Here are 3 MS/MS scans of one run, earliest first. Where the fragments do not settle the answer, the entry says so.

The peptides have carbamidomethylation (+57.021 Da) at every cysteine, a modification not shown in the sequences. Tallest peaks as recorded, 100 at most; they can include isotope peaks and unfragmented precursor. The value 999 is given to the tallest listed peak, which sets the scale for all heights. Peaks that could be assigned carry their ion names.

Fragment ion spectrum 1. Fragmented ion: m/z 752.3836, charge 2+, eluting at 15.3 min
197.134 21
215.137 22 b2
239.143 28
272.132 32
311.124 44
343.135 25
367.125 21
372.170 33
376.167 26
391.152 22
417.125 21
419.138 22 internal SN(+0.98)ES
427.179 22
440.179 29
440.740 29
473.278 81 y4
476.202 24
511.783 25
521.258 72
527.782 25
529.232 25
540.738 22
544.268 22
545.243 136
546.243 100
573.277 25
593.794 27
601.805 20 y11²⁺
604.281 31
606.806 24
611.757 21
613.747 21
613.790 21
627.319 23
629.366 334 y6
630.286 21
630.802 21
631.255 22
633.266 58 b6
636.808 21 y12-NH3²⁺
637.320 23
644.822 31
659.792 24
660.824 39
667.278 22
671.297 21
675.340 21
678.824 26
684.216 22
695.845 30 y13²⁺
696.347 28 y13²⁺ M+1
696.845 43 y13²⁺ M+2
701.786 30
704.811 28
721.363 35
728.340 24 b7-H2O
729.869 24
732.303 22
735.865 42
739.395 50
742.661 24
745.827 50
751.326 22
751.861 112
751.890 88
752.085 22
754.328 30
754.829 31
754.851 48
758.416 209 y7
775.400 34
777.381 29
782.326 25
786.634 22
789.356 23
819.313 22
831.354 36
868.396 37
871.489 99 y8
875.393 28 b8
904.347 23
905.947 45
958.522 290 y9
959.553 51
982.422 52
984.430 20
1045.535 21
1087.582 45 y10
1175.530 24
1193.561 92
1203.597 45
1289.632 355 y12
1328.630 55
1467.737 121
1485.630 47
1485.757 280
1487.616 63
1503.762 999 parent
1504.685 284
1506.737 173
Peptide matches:
1) LTSN(+0.98)ESLEGVNLAR (prob. 0.98)
Explained intensity: 43%
Observed mass: 1502.753 Da

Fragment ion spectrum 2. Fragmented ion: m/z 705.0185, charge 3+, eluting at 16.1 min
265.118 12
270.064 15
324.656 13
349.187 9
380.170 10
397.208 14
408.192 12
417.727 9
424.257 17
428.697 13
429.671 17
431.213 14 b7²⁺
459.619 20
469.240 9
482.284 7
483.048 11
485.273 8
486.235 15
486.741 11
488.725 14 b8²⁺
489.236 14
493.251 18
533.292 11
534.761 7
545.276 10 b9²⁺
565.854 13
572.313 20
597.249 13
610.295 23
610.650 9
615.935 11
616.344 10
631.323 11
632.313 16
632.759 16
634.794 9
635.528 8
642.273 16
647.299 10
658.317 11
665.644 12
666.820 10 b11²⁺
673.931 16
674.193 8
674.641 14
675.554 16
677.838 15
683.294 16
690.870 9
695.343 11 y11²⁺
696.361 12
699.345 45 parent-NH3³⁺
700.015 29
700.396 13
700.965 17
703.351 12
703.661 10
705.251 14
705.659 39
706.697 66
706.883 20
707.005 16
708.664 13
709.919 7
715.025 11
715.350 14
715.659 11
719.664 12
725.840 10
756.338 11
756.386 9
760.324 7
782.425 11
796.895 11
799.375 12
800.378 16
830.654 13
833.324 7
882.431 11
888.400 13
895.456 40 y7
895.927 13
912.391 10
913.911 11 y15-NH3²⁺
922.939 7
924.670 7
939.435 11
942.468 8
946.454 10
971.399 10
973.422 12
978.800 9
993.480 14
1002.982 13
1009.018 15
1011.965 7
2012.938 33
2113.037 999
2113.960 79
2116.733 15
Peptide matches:
1) IRPNNEHDLENYTWALK (prob. 0.65)
2) other (prob. 0.35)
Observed mass: 2112.034 Da

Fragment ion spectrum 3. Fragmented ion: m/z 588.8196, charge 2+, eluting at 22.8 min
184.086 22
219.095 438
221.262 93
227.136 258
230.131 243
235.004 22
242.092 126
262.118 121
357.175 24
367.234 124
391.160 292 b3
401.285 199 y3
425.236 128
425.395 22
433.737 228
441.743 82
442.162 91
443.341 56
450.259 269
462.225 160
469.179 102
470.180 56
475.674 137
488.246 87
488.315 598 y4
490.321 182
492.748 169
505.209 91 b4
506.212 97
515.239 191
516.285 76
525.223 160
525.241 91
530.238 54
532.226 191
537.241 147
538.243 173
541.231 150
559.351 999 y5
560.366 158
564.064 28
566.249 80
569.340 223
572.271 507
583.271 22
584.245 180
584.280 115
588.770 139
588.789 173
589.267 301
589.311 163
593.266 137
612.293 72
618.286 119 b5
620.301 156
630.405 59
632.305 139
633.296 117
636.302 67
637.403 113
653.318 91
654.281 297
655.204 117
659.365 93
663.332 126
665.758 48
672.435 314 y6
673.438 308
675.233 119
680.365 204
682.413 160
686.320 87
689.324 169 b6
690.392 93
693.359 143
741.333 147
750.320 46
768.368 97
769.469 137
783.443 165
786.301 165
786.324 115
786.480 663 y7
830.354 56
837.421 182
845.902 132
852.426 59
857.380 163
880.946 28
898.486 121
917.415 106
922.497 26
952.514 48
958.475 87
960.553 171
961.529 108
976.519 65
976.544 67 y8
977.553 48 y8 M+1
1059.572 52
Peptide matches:
1) EAW(+3.99)NLASILR (prob. 0.90)
Explained intensity: 23%
Observed mass: 1175.625 Da

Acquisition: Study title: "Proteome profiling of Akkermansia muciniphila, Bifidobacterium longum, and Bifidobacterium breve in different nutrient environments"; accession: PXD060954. The origin of the sample is Akkermansia muciniphila ATCC BAA-835. Sample conditions: strain: ATCC BAA-835; treatment: monoculture; medium: BHI base medium; material: cell pellet; time: 24 h. Protein cleavage by trypsin. Analysis was carried out on timsTOF Pro.